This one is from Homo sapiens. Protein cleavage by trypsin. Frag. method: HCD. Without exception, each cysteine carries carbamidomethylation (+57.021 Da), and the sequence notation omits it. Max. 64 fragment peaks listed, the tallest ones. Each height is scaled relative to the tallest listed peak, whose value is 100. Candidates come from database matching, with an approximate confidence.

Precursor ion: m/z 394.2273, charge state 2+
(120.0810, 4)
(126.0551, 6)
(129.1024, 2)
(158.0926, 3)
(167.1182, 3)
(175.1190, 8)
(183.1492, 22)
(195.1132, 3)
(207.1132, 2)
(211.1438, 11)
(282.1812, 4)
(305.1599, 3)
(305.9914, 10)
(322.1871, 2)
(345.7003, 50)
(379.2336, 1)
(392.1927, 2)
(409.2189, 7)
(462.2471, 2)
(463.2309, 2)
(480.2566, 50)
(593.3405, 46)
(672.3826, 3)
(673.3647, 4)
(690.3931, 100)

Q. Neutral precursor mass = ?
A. 786.440 Da, where the mass equals 2 times (m/z − 1.00728).

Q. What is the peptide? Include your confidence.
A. PPLASFR, 0.99

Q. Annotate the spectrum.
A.
120.0810	F immonium
158.0926	y1-NH3
167.1182	a2
175.1190	y1
183.1492	int PL-CO
195.1132	b2
211.1438	int PL
282.1812	int PLA
305.1599	y2-NH3
322.1871	y2
345.7003	y6²⁺
379.2336	b4
392.1927	y3-NH3
409.2189	y3
462.2471	y4-H2O
463.2309	y4-NH3
480.2566	y4
593.3405	y5
672.3826	y6-H2O
673.3647	y6-NH3
690.3931	y6

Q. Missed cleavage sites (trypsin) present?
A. No, none.

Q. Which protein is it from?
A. Chloride channel protein 1 (CLCN1, P35523), residues 882 to 888; number of other genes with the same peptide: 1.

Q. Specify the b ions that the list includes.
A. b2 and b4.

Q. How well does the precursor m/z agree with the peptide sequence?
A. With a calculated m/z of 394.2267, the error comes to +1.6 ppm.